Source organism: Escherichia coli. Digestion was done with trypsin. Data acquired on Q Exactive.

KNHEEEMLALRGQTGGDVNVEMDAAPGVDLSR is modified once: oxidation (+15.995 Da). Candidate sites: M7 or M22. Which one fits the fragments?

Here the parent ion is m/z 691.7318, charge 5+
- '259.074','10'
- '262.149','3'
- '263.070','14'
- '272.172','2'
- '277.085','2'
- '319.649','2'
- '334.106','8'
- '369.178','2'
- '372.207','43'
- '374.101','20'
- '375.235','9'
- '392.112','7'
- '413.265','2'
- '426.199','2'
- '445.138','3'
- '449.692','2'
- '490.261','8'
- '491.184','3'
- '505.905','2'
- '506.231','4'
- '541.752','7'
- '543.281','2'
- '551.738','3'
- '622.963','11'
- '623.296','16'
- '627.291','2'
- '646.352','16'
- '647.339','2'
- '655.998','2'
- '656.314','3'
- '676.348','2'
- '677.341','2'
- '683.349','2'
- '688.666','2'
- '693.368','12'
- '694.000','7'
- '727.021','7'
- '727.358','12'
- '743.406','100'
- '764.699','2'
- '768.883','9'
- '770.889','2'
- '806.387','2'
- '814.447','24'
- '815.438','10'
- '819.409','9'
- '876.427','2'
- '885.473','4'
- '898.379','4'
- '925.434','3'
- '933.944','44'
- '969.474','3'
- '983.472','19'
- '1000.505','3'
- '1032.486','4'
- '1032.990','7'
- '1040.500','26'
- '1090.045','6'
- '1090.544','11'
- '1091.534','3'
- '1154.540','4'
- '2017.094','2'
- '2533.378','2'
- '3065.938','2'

A modification at M22 accounts for b17^3 at 622.963, b17^2 at 933.944 and b19^2 at 1040.500, whereas one at M7 does not. The modified site is M22, giving KNHEEEMLALRGQTGGDVNVEM[+15.9949]DAAPGVDLSR.

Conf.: 0.99
Fragment annotation: {"259.074": "int EM[+15.9949]-18", "262.149": "y2", "263.070": "int M[+15.9949]D", "277.085": "int EM[+15.9949]", "319.649": "b5^2", "334.106": "int M[+15.9949]DA", "369.178": "int PGVD", "372.207": "y7^2", "374.101": "int EM[+15.9949]D-18", "375.235": "y3", "392.112": "int EM[+15.9949]D", "449.692": "b7^2", "490.261": "y4", "491.184": "int VEM[+15.9949]D", "506.231": "b8^2", "541.752": "b9^2", "622.963": "b17^3", "623.296": "b17^3 iso1", "646.352": "y6", "655.998": "b18^3", "676.348": "b11^2", "694.000": "b19^3", "727.021": "b20^3", "727.358": "b20^3 iso1", "743.406": "y7", "768.883": "b13^2", "814.447": "y8", "819.409": "b14^2", "876.427": "b16^2", "885.473": "y9", "898.379": "b7", "925.434": "b17-17^2", "933.944": "b17^2", "983.472": "b18^2", "1000.505": "y10", "1040.500": "b19^2", "1090.045": "b20^2", "1090.544": "b20^2 iso1", "1154.540": "b21^2"}